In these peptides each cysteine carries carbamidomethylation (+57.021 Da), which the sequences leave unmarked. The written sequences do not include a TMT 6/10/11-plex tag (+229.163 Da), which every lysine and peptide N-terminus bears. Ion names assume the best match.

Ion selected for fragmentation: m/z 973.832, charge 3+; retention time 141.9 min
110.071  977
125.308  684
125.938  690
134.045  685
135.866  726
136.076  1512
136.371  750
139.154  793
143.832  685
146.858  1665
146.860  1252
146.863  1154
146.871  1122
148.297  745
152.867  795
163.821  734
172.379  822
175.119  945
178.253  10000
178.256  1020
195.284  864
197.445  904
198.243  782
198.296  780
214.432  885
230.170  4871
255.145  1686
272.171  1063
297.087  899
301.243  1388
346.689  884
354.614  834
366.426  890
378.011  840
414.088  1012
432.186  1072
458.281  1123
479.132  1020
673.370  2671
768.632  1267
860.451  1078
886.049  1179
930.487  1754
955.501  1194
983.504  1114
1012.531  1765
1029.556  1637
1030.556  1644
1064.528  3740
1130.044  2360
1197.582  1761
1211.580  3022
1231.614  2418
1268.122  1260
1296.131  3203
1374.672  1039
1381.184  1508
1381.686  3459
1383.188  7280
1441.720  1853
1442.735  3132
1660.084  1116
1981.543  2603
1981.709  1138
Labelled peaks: {"y1 +R": 175.119, "y2 +P": 272.171, "y7": 955.501, "y8 +G": 1012.531, "y12": 1442.735, "y21++": 1231.614, "y22++ +E": 1296.131, "b2 +VE": 458.281, "b5 +GGT": 673.370, "b7 +WA": 930.487, "b8 +V": 1029.556, "b17++": 1064.528, "b18++ +M": 1130.044, "b19++ +Y": 1211.580, "b20++ +I": 1268.122, "y2-NH3": 255.145, "a1": 301.243, "Y immonium": 136.076, "intact tag": 230.170, "b8 isotope": 1030.556}
Best match: VEGGTWAVYERPN[Deamidated]FAGYMYILPR - 45% or VEGGTWAVYERPNFAGYMYILPR as its M+1 isotope - 20%
Observed mass: 2918.474 Da

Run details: Species listed for the study: Homo sapiens and Bos taurus. Experimental condition: material: eye lens; extract: tryptic peptides, high-pH reversed-phase fraction; fraction: 4. Digest: trypsin. Peptides were fragmented with HCD and the spectra were recorded on Orbitrap Fusion Lumos.